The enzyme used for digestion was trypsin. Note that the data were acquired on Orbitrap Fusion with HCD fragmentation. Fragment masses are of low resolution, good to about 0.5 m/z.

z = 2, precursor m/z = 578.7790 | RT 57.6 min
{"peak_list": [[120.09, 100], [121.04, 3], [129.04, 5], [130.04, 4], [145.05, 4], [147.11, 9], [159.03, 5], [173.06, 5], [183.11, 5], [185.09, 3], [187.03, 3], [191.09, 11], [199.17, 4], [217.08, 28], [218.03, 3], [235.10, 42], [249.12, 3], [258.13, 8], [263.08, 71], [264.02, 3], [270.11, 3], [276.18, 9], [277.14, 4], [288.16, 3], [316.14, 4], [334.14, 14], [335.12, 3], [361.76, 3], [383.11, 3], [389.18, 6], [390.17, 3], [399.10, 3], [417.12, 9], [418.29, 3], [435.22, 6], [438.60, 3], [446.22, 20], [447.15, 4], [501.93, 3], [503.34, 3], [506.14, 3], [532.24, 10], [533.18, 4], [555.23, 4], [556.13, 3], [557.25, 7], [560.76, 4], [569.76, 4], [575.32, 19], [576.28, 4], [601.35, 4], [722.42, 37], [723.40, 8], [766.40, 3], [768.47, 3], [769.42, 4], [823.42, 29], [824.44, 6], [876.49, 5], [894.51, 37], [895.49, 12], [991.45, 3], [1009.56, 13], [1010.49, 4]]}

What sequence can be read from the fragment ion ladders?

Charge 2+ and m/z 578.7790 put the neutral mass of the precursor at 1155.543 Da.

y ions in order from the C-terminus, measured from water plus a proton (19.018):
y1 147.11: +128.09 = K/Q
y2 276.18: +129.07 = E
y3 389.18: +113.00 = L/I
y4 446.22: +57.04 = G
y5 575.32: +129.10 = E
y6 722.42: +147.10 = F
y7 823.42: +101.00 = T
y8 894.51: +71.09 = A
y9 1009.56: +115.05 = D
What is left from the last y ion to MH+: 146.99 = F

b series | from N-terminus | start H+ (1.007):
b2 263.08: +262.07 = maybe D + F, or D + M(+15.99), or M + M, or V + Y; order not shown
b3 334.14: +71.06 = A
b4 435.22: +101.08 = T
b? 768.47: +333.25 = maybe F + W, or M(+15.99) + W; order not shown
b? 1010.49: +242.02 = maybe E + L/I, or K/Q + N; order not shown
Subtract the last b ion from the whole peptide (MH+, less water): 128.05 = K/Q

The match is the peptide FDATFEGIEK. Its calculated mass is 1155.545 Da. The mass differences alone cannot distinguish L from I or K from Q.

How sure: 99%
Peak annotations:
* 147.11 = y1 +K
* 276.18 = y2 +E
* 389.18 = y3 +I
* 446.22 = y4 +G
* 575.32 = y5 +E
* 288.16 = y5 2+
* 722.42 = y6 +F
* 361.76 = y6 2+
* 823.42 = y7 +T
* 894.51 = y8 +A
* 1009.56 = y9 +D
* 263.08 = b2 +FD
* 334.14 = b3 +A
* 435.22 = b4 +T
* 768.47 = b7 +FEG
* 1010.49 = b9 +IE
* 129.04 = y1-H2O
* 258.13 = y2-H2O
* 557.25 = y5-H2O
* 876.49 = y8-H2O
* 991.45 = y9-H2O
* 316.14 = b3-H2O
* 417.12 = b4-H2O
* 235.10 = a2
* 569.76 = prec-H2O 2+
* 418.29 = b4-H2O M+1
* 447.15 = y4 M+1
* 576.28 = y5 M+1
* 723.40 = y6 M+1
* 824.44 = y7 M+1
* 895.49 = y8 M+1